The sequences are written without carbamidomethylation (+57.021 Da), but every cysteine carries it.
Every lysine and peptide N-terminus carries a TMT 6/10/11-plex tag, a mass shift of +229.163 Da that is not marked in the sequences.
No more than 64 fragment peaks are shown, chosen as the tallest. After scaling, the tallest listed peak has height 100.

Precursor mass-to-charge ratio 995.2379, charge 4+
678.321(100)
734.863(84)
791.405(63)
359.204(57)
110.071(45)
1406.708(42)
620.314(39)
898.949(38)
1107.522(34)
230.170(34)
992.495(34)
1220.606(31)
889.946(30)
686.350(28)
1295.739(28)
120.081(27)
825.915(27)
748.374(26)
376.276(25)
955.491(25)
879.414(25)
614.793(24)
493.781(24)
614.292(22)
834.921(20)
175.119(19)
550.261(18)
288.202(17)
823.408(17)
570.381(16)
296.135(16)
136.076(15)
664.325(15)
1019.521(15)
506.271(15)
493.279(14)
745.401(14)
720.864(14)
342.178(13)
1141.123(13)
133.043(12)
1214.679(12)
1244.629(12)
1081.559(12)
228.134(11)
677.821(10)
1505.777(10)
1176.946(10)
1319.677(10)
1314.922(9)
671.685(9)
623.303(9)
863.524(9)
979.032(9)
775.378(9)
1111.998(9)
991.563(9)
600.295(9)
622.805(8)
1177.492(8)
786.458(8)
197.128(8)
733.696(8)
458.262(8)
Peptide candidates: {"MTSHHFEGAQILSQLQCSGMVSVLDLMQGGFPSR": "99%"}
Mods: only the fixed ones; Precursor error: -0.9 ppm; Bonds covered: 23 of 33; Protein's organism: Mus musculus; Neutral mass: 3976.922 Da; Order not fixed by the main ion series: M1-H4, F6-E7, G8-A9, C17-M20, P32-S33
Annotated peaks:
110.071 imm. H
120.081 imm. F
133.043 imm. C(cam)
175.119 y1
230.170 whole tag
342.178 y3-NH3
359.204 y3
506.271 y4
550.261 b7 2+
614.292 b9 2+
614.793 b9 2+ M+1
620.314 y6
678.321 b10 2+
686.350 b4
734.863 b11 2+
748.374 y7
791.405 b12 2+
823.408 b5
825.915 b13-H2O 2+
834.921 b13 2+
879.414 y8
889.946 b14-H2O 2+
898.949 b14 2+
955.491 b15 2+
992.495 y9
1019.521 b16 2+
1107.522 y10
1220.606 y11
1319.677 y12
1406.708 y13
1505.777 y14

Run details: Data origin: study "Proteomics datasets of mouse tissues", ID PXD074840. Material from Mus musculus was analysed. Experimental condition: strain: C57BL/6N; sex: male and female mixed in TMT set. Proteins were cut into peptides with trypsin. Fragmentation was carried out by HCD, with Orbitrap Exploris 240 as the instrument.